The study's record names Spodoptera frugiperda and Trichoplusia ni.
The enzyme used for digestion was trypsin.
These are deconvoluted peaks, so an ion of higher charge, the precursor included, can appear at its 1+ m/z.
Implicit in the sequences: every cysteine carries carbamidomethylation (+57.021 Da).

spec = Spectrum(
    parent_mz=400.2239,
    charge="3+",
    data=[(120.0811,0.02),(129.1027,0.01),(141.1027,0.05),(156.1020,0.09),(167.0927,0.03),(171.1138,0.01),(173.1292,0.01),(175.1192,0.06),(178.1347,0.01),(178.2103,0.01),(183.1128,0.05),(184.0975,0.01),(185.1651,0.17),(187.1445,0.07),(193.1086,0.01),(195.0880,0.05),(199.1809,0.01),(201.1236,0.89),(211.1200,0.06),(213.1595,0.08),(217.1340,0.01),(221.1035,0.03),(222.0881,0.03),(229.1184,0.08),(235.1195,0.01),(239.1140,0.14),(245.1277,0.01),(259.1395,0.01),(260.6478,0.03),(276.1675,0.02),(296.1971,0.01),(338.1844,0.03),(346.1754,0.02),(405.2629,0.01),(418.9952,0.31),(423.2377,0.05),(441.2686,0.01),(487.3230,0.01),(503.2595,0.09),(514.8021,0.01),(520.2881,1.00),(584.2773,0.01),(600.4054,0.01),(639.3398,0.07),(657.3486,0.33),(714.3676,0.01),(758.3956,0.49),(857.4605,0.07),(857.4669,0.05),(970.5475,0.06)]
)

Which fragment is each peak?
175.1192 is y1 +R, 276.1675 is y2 +T, 423.2377 is y3 +F, 520.2881 is y4 +P, 260.6478 is y4^2, 657.3486 is y5 +H, 758.3956 is y6 +T, 857.4605 is y7 +V, 970.5475 is y8 +L, 229.1184 is b2 +DI, 441.2686 is b4 +LV, 259.1395 is y2-NH3, 503.2595 is y4-NH3, 639.3398 is y5-H2O, 201.1236 is a2, 185.1651 is int LV-CO, 211.1200 is int TH-CO, 213.1595 is int LV, 217.1340 is int PF-CO, 221.1035 is int TH-H2O, 235.1195 is int HP, 239.1140 is int TH, 245.1277 is int PF, 338.1844 is int VTH, 346.1754 is int PFT, 120.0811 is immonium F

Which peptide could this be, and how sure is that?
DILVTHPFTR (confidence 99%)

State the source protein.
Myosin-VIIa isoform X1 (LOC118273718, A0A9R0ENE9, Spodoptera frugiperda), residues 2100 to 2109 (other genes whose proteins hold it: 3).

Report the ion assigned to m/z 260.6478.
The ion y4^2 gives the peak at m/z 260.6478; it corresponds to the last 4 residues (PFTR), charge 2+.

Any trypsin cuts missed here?
Count: 0.